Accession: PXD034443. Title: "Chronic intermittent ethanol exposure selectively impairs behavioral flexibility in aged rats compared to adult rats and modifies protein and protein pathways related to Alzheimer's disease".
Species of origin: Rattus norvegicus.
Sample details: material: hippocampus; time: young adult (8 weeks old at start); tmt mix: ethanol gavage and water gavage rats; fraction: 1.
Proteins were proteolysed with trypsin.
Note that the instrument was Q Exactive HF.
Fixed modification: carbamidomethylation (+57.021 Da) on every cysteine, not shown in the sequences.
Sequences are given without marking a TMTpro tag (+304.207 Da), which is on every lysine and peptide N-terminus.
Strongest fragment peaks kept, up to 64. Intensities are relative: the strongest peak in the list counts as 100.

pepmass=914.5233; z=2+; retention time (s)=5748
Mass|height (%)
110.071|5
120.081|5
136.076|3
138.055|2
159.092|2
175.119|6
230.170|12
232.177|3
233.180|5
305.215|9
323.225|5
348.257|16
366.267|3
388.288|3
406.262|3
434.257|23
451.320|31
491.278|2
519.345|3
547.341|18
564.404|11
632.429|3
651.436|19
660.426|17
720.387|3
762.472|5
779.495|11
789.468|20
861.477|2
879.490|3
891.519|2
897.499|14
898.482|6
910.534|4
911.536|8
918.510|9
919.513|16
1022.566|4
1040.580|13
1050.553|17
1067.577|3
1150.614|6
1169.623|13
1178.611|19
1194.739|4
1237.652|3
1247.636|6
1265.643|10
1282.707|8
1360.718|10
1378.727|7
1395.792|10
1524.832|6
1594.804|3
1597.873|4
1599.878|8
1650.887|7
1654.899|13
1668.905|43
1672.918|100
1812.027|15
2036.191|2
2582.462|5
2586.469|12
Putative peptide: ELLEEMQSLK
Assignment confidence: 99%
Modifications: only the fixed ones
Chemical formula: C68[13C]14H140N14[15N]4O25S
Calculated monoisotopic mass: 1827.0309 Da
Precursor mass error: +0.6 ppm
Matched intensity: 29%
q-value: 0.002
Protein: Serine/threonine-protein kinase MRCK beta (Cdc42bpb, Q7TT49)
Protein positions: 920-929
Organism: Rattus norvegicus
Order not fixed by the main ion series: none
Marked peaks: 451.320: y1; 434.257: b1; 789.468: b4; 651.436: y3; 547.341: b2; 660.426: b3; 779.495: y4; 564.404: y2; 305.215: whole tag; 918.510: b5; 1150.614: y7-H2O; 762.472: y4-NH3; 910.534: y5; 406.262: a1; 632.429: a3; 519.345: a2